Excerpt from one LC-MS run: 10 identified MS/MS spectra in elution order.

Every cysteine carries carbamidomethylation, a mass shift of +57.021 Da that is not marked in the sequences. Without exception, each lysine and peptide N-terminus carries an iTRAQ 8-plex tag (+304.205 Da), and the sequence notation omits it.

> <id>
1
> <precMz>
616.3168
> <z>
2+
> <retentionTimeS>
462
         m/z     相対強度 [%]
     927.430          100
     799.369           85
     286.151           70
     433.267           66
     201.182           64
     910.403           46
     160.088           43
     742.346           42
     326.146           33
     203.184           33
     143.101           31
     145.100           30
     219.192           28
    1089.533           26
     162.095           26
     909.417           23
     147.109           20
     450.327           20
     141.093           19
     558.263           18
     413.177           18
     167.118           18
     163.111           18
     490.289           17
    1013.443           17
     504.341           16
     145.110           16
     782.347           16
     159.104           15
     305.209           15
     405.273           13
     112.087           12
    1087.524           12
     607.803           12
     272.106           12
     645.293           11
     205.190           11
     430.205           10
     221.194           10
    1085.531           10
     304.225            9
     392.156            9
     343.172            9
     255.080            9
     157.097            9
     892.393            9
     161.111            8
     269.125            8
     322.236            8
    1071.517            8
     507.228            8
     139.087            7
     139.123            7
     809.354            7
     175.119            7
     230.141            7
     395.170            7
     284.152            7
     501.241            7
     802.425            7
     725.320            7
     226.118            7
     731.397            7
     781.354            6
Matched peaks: 175.119 y1, 286.151 y2, 343.172 y3, 430.205 y4, 501.241 y5, 558.263 y6, 645.293 y7, 742.346 y8, 799.369 y9, 433.267 b1, 490.289 b2, 731.397 b5, 269.125 y2-NH3, 326.146 y3-NH3, 413.177 y4-NH3, 725.320 y8-NH3, 781.354 y9-H2O, 782.347 y9-NH3, 405.273 a1, 607.803 precursor-NH3++, 112.087 R-NH3 immonium
Suggested sequence: QGPSGASGE(-h2o)R
Assignment confidence: 0.90

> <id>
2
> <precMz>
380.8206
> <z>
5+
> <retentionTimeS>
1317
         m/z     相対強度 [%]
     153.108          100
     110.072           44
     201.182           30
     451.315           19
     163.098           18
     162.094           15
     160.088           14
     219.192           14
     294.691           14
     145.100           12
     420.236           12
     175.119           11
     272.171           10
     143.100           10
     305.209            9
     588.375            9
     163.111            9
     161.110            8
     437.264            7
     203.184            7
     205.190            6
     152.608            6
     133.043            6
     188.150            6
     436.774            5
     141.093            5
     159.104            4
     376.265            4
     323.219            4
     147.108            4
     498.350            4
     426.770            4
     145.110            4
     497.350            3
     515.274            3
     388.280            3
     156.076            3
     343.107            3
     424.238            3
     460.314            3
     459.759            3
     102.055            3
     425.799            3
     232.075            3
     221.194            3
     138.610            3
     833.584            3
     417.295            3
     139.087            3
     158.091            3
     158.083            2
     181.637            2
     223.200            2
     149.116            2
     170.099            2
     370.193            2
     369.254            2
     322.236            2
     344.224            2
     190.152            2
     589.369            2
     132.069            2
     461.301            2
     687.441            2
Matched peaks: 451.315 y1, 588.375 y2, 294.691 y2++, 687.441 y3, 344.224 y3++, 424.238 y4++, 459.759 y5++, 420.236 b1, 426.770 b2++, 515.274 y6-H2O++, 102.055 E immonium, 110.072 H immonium, 133.043 C(cam) immonium, 305.209 intact tag
Suggested sequence: DKEACVHK picked at isotope +1
Assignment confidence: 0.99

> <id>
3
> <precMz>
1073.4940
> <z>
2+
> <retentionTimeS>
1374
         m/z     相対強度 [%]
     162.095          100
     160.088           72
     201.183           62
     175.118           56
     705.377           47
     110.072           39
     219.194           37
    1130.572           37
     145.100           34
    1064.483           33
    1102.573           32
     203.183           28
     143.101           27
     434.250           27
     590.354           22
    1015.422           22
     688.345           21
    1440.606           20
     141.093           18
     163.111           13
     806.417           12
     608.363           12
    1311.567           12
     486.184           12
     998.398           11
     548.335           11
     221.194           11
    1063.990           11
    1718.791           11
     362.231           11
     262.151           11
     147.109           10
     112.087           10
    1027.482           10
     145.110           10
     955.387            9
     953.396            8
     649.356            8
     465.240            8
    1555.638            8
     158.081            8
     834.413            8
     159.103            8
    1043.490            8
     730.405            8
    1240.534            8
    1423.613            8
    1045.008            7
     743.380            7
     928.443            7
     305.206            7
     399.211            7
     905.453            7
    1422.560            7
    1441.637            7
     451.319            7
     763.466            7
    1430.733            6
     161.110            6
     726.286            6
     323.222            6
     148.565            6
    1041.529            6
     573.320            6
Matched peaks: 175.118 y1, 262.151 y2, 399.211 y3, 1015.422 y8, 1240.534 y11, 1311.567 y12, 1440.606 y13, 1555.638 y14, 434.250 b1, 590.354 b2, 705.377 b3, 834.413 b4, 905.453 b5, 1130.572 b8, 998.398 y8-NH3, 573.320 b2-NH3, 688.345 b3-NH3, 1041.529 b7-H2O, 1102.573 a8, 1063.990 precursor-H2O++, 1064.483 precursor-NH3++, 486.184 int. PPCM, 110.072 H immonium, 112.087 R-NH3 immonium
Suggested sequence: ERDEAGPAPPCMMHSR picked at isotope +1
Assignment confidence: 0.99

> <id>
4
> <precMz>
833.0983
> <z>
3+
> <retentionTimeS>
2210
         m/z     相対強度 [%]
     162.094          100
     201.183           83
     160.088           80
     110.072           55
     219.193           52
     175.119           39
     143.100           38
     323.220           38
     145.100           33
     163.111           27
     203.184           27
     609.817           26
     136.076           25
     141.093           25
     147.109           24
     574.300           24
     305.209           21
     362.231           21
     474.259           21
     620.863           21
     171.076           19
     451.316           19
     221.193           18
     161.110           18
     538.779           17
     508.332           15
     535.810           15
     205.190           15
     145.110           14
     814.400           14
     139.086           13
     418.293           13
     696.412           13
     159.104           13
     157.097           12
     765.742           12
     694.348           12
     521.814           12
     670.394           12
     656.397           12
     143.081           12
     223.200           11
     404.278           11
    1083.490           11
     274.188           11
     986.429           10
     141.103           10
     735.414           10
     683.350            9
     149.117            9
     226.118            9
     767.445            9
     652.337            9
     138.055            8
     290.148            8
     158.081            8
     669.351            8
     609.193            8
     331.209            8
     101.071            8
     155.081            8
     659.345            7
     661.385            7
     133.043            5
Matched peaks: 451.316 y1, 508.332 y2, 696.412 y4, 767.445 y5, 474.259 b5++, 538.779 b6++, 574.300 b7++, 609.817 b8++, 683.350 b9++, 814.400 b11++, 110.072 H immonium, 305.209 intact tag
Suggested sequence: HRHPDEAAFFDTASTGK picked at isotope +2
Assignment confidence: 0.99

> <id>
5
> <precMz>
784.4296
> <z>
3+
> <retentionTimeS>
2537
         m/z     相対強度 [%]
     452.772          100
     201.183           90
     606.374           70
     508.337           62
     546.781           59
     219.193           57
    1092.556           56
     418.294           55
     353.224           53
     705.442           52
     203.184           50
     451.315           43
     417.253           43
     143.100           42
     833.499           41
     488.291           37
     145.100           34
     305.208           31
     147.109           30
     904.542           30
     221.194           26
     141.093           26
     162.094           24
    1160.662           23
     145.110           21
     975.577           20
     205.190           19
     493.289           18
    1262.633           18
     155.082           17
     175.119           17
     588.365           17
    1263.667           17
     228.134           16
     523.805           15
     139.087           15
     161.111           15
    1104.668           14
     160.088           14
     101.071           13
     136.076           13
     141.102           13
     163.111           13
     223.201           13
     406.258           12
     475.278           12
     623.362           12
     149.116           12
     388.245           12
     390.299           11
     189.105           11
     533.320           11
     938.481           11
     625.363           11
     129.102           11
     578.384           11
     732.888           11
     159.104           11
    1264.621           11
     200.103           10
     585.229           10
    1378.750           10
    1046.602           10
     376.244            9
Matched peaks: 451.315 y1, 508.337 y2, 623.362 y3, 938.481 y7, 1092.556 y9, 546.781 y9++, 406.258 b1, 493.289 b2, 606.374 b3, 705.442 b4, 833.499 b5, 904.542 b6, 975.577 b7, 1046.602 b8, 1160.662 b10, 475.278 b2-H2O, 588.365 b3-H2O, 578.384 a3, 200.103 int. AAG, 101.071 Q immonium
Suggested sequence: TSIVQAAAGGVPGGGSNN(deam)GK
Assignment confidence: 0.99

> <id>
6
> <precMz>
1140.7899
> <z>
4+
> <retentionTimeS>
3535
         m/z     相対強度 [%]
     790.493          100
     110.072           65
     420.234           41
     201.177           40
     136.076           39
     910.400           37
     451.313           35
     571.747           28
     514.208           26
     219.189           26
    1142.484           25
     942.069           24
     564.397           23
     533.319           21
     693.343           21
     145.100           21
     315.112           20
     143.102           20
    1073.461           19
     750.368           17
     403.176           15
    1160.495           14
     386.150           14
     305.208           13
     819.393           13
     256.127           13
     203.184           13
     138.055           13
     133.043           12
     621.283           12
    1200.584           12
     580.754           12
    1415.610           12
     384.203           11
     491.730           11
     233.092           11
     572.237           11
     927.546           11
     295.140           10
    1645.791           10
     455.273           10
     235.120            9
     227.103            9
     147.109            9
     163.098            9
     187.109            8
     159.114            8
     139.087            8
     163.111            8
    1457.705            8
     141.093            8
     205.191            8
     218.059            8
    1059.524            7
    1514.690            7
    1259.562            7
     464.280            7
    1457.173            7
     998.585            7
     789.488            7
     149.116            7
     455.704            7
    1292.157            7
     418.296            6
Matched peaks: 451.313 y1, 564.397 y2, 790.493 y4, 927.546 y5, 464.280 y5++, 998.585 y6, 1200.584 y18++, 1457.173 y23++, 420.234 b1, 533.319 b2, 693.343 b3, 750.368 b4, 910.400 b5, 1073.461 b6, 1160.495 b7, 1259.562 b8, 1645.791 b12, 455.273 y5-H2O++, 1142.484 b7-H2O, 1415.610 b10-H2O, 1514.690 b11-H2O, 218.059 int. CG, 227.103 int. PE, 315.112 int. PGC, 110.072 H immonium, 133.043 C(cam) immonium, 136.076 Y immonium, 305.208 intact tag
Suggested sequence: DLCGCYSVSSVLPGCAQPWNHGETFTCTAAHPELK picked at isotope +2
Assignment confidence: 0.85

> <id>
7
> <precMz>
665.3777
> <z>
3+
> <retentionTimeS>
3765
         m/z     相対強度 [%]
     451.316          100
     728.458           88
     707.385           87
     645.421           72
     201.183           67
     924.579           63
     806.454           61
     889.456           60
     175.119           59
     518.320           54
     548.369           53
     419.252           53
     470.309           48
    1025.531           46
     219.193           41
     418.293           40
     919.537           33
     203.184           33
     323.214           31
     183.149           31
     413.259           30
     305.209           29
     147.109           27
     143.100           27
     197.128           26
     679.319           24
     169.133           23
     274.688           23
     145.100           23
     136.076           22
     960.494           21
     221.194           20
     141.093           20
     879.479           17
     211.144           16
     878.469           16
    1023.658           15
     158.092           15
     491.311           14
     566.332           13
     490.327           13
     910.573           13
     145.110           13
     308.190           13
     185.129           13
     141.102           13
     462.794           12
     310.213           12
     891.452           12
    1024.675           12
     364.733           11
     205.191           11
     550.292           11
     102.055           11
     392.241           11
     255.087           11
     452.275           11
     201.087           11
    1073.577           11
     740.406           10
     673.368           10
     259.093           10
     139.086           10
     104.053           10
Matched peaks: 175.119 y1, 679.319 y6, 889.456 y8, 960.494 y9, 1073.577 y10, 392.241 b1, 491.311 b2, 707.385 b4, 806.454 b5, 919.537 b6, 158.092 y1-NH3
Suggested sequence: SVTDVIIAPLCTSVGR picked at isotope +2
Assignment confidence: 0.99

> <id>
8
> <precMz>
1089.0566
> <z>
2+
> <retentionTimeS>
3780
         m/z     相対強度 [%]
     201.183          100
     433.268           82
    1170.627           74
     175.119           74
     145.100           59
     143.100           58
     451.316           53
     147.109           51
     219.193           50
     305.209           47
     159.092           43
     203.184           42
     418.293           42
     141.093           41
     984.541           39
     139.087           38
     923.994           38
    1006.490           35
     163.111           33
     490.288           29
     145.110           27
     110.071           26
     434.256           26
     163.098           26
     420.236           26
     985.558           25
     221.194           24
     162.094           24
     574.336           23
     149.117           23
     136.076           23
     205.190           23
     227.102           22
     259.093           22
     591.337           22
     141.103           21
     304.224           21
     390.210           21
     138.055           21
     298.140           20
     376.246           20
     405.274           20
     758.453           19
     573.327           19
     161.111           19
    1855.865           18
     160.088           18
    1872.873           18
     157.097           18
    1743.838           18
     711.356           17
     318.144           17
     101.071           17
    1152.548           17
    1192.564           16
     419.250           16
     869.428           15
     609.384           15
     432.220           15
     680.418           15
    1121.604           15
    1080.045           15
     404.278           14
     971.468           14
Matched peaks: 175.119 y1, 390.210 y3, 574.336 y5, 758.453 y7, 984.541 y9, 1170.627 y10, 1743.838 y16, 433.268 b1, 490.288 b2, 591.337 b3, 1006.490 b7, 1192.564 b8, 573.327 b3-H2O, 405.274 a1, 1080.045 precursor-NH3++, 298.140 int. PEA, 101.071 Q immonium, 159.092 W immonium
Suggested sequence: QGTWGGDWPEALAISQR picked at isotope +1
Assignment confidence: 0.99

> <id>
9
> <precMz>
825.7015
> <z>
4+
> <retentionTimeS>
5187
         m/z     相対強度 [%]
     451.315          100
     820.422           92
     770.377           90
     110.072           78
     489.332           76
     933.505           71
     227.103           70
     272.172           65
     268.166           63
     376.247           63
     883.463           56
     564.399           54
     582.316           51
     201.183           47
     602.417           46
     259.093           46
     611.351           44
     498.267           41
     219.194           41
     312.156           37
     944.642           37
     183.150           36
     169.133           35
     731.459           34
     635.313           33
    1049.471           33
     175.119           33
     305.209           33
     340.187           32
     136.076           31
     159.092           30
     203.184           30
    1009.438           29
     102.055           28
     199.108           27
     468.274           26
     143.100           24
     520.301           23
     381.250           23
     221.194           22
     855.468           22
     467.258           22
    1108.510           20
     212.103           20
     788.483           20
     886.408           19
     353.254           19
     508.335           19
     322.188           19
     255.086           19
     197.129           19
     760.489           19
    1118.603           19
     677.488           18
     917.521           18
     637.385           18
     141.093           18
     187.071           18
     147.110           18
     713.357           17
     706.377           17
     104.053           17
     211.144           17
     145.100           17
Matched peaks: 451.315 y1, 564.399 y2, 677.488 y3, 944.642 y6, 468.274 b1, 582.316 b2, 713.357 b3, 770.377 b4, 883.463 b5, 855.468 a5, 268.166 int. GLP, 312.156 int. PVD, 381.250 int. LPAV, 102.055 E immonium, 104.053 M immonium, 110.072 H immonium, 136.076 Y immonium, 305.209 intact tag
Suggested sequence: YNMGLPVDFDQYNELHLPAVILK picked at isotope +2
Assignment confidence: 0.85

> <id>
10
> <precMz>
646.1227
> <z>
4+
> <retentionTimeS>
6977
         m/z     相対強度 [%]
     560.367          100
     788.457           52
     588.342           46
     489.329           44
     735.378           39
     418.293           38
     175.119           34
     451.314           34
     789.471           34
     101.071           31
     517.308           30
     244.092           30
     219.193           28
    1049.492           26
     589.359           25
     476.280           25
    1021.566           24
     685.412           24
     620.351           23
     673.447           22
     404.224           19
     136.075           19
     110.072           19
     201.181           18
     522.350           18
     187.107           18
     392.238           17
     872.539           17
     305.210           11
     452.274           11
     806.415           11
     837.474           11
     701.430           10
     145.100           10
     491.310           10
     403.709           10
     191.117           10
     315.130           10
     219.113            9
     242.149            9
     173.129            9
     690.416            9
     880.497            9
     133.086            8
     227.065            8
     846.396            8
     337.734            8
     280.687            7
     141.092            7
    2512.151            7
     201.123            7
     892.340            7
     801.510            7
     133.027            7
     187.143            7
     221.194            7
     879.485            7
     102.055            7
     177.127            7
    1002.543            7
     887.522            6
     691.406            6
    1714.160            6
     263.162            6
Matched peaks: 451.314 y1, 522.350 y2, 685.412 y3, 879.485 y5, 1021.566 y7, 418.293 b1, 489.329 b2, 560.367 b3, 673.447 b4, 801.510 b5, 872.539 b6, 1002.543 y16-NH3++, 315.130 int. ADQ, 101.071 Q immonium, 110.072 H immonium, 136.075 Y immonium, 305.210 intact tag, 880.497 y5 13C
Suggested sequence: IAALQAFADQLIAAGHYAK picked at isotope +1
Assignment confidence: 0.95

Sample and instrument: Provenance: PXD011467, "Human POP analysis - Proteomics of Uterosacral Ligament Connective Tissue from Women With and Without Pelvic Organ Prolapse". Origin (species): Homo sapiens. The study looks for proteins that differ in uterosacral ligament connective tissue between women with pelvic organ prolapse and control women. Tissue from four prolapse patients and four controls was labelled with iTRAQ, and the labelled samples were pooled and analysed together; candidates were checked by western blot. Sample details: material: uterosacral ligament connective tissue. The protein sample was treated with trypsin for digestion. Run on Q Exactive.